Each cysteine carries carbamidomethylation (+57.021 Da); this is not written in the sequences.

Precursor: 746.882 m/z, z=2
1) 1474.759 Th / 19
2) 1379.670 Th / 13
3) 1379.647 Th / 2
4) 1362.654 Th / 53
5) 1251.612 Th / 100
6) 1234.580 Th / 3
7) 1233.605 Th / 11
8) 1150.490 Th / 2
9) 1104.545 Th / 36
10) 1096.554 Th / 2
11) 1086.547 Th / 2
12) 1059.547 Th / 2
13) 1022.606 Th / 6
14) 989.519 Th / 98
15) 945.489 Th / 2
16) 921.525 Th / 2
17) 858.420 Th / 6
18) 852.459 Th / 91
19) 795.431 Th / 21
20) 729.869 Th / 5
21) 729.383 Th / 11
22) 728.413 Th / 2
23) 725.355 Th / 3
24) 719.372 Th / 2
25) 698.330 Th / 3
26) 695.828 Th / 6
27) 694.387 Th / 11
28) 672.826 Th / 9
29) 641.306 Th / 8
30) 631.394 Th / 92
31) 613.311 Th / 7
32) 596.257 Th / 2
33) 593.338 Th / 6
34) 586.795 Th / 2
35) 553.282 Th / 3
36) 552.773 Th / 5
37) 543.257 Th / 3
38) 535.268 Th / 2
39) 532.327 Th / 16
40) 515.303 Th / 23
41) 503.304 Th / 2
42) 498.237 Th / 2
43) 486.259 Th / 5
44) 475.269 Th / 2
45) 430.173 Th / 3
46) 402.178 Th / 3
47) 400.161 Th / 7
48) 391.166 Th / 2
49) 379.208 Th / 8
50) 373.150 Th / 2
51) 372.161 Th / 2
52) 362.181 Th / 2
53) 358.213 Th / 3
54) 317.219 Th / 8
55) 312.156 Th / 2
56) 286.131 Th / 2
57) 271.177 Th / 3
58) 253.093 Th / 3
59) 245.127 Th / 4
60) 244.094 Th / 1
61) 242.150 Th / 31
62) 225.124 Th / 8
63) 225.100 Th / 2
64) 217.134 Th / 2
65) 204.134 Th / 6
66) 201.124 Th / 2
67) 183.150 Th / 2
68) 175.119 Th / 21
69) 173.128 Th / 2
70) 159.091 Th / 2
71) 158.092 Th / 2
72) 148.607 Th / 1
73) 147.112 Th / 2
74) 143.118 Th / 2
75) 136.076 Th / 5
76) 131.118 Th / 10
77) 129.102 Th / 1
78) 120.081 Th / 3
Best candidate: IQFDHGTTTLGFR
Match probability: 99%
Mods: none
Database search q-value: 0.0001
Residues whose order the peaks leave open: T9-L10, G11-F12
Fragment assignments: y11 at 1251.61 | y9 at 989.52 | y8 at 852.46 | y12-NH3 at 1362.65 | y10 at 1104.55 | b2 at 242.15 | y7 at 795.43 | y1 at 175.12 | y12 at 1379.67 | y6 at 694.39 | y11-H2O at 1233.61 | y3 at 379.21 | b2-NH3 at 225.12 | b5 at 641.31 | a5 at 613.31 | internal FDH at 400.16 | y5 at 593.34 | y9-H2O 2+ at 486.26 | y10 2+ at 552.77 | internal DH at 253.09 | imm F at 120.08 | b6 at 698.33 | y11-NH3 at 1234.58 | y1-NH3 at 158.09 | y10-H2O at 1086.55 | y4-NH3 at 475.27 | y3-NH3 at 362.18 | b10-H2O at 1096.55 | internal DH-CO at 225.10

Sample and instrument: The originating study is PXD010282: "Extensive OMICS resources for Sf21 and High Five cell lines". The study covers Spodoptera frugiperda and Trichoplusia ni. Sample conditions: strain: High Five; material: cells; extract: tryptic peptides, high pH reversed-phase prefractionated; method: MaxQuant Andromeda peak list, HCD FTMS. The sample was digested using trypsin. Multiply charged fragments may be listed at their singly charged m/z, since the data were charge-deconvoluted.